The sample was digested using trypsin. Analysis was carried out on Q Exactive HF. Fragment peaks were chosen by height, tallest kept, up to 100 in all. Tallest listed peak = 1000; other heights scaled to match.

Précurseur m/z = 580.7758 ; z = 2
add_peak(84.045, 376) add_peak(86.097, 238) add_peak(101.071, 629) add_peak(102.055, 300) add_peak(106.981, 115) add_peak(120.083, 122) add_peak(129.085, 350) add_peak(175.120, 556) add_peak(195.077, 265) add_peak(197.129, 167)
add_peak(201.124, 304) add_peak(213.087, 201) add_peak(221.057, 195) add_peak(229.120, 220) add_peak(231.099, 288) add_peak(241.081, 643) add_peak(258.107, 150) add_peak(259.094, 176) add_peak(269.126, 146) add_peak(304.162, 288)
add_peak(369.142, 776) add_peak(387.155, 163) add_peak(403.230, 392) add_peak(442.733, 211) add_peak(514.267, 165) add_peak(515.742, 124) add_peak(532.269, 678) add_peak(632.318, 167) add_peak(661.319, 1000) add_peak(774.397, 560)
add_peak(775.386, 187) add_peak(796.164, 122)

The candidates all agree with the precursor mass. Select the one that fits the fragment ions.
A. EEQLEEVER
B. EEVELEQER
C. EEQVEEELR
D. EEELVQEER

Best fit: A
Matched b and y fragment ions: 8 for A, 3 for B, 4 for C and 3 for D.

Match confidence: secure, 99%
Peak labels: y(1) 175.120, y(2) 304.162, y(3) 403.230, y(4) 532.269, y(5) 661.319, y(6) 774.397, b(2) 259.094, b(3) 387.155, y(4)-H2O 514.267, y(7)-H2O 2+ 442.733, b(2)-H2O 241.081, b(3)-H2O 369.142, a(1) 102.055, a(2) 231.099, internal EV-CO 201.124, internal EV 229.120, internal EQ 258.107, immonium E-H2O 84.045, immonium L/I 86.097, immonium Q 101.071